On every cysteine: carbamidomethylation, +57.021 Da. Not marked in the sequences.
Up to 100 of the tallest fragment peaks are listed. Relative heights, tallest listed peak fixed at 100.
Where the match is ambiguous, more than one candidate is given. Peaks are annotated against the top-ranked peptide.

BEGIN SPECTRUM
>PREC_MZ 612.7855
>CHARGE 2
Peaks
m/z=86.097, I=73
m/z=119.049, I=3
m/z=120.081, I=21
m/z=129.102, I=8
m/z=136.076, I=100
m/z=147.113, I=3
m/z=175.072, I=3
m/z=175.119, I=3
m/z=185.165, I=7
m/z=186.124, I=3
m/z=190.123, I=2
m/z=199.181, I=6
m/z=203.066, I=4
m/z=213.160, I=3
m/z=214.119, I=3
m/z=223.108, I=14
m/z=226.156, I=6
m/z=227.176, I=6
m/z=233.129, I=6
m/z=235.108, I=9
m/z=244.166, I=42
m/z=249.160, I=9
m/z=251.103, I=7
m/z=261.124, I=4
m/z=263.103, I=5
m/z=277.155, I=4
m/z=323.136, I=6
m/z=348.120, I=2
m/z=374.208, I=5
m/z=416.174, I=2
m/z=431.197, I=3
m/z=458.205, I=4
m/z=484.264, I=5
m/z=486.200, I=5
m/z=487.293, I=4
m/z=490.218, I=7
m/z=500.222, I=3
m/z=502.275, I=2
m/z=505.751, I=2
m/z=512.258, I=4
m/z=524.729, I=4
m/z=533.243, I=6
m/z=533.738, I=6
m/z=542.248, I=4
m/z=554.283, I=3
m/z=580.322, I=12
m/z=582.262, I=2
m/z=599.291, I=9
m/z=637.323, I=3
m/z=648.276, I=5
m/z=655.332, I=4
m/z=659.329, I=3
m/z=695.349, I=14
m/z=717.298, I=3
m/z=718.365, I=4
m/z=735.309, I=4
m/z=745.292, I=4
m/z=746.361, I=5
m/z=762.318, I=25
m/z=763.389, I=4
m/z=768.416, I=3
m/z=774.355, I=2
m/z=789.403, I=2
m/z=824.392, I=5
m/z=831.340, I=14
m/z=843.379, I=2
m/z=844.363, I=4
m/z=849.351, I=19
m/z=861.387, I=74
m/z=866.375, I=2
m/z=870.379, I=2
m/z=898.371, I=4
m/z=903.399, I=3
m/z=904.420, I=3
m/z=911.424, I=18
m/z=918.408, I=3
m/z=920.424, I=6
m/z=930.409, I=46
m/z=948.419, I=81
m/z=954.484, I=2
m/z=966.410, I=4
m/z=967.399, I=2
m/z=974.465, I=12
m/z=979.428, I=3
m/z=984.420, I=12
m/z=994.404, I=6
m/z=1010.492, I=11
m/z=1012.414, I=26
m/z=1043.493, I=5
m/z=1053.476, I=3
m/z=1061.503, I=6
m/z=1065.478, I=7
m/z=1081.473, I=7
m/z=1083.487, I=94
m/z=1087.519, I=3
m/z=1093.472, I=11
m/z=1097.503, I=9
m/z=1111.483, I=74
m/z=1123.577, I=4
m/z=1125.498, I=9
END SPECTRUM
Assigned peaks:
86.097  imm L/I
136.076  imm Y
175.072  int. SS
175.119  y1
223.108  int. YS-CO
249.160  a2
251.103  int. YS
277.155  b2
431.197  y6^2+
774.355  y5
843.379  y6-H2O
844.363  y6-NH3
861.387  y6
930.409  y7-H2O
948.419  y7
1093.472  y8-H2O
1111.483  y8
Possible peptides:
1. LYSSIDY[Phospho]KR	strong
PTMs: phosphorylation on Y7
Molecular formula: C52H82N13O19P
Calculated monoisotopic mass: 1223.5588 Da
Error: -1.9 ppm
Intensity explained: 45%
Measured neutral mass: 1223.556 Da
Residues the ladder does not order: I5-K8

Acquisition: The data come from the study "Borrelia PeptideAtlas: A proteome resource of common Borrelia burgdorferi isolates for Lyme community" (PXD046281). The sample was prepared from Borreliella burgdorferi. Recorded for this sample: run type: fraction series; strain: B31-5A4; extract: total proteome, high pH reversed-phase fractionation; fraction: fraction 3.